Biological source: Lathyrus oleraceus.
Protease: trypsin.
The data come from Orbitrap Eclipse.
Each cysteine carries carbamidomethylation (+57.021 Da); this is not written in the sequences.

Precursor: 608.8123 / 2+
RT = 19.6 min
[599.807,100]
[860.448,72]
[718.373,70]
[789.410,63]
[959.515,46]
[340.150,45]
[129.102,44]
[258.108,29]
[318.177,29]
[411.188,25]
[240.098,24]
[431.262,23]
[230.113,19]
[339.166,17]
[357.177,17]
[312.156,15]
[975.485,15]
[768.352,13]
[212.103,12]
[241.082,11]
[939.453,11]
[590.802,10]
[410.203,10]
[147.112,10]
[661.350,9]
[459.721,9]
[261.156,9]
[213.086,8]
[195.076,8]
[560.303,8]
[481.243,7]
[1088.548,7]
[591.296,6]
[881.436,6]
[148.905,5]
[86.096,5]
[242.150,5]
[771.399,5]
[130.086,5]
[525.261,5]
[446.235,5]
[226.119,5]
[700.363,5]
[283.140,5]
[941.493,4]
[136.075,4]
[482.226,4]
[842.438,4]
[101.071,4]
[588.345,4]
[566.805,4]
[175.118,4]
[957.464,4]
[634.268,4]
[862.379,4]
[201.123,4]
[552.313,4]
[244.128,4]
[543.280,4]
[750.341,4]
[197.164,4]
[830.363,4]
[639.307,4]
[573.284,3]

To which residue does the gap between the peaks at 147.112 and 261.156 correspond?
A gap of 114.044 fits asparagine (N), residue mass 114.043.

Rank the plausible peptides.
{"QEVAAGTEIGNK": "almost certain, 99%"}

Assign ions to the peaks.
{"147.112": "y(1) +K", "261.156": "y(2) +N", "318.177": "y(3) +G", "431.262": "y(4) +I", "560.303": "y(5) +E", "661.350": "y(6) +T", "718.373": "y(7) +G", "789.410": "y(8) +A", "860.448": "y(9) +A", "959.515": "y(10) +V", "1088.548": "y(11) +E", "258.108": "b(2) +QE", "357.177": "b(3) +V", "129.102": "y(1)-18", "130.086": "y(1)-17", "244.128": "y(2)-17", "543.280": "y(5)-17", "700.363": "y(7)-18", "771.399": "y(8)-18", "842.438": "y(9)-18", "240.098": "b(2)-18", "241.082": "b(2)-17", "339.166": "b(3)-18", "340.150": "b(3)-17", "410.203": "b(4)-18", "411.188": "b(4)-17", "481.243": "b(5)-18", "482.226": "b(5)-17", "639.307": "b(7)-18", "768.352": "b(8)-18", "881.436": "b(9)-18", "101.071": "a(1)", "230.113": "a(2)", "599.807": "precursor-18^2+", "242.150": "int. VAA", "86.096": "L/I immonium"}

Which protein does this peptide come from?
adenylate kinase (KIW84_010529, A0A9D5BE43, Pisum sativum), residues 112 to 123.

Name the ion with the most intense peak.
m/z 599.807 is precursor-18^2+: the whole peptide after loss of water.

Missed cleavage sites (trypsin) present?
No site was missed.

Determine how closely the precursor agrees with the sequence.
The deviation from the calculated m/z of 608.8120 is +0.4 ppm.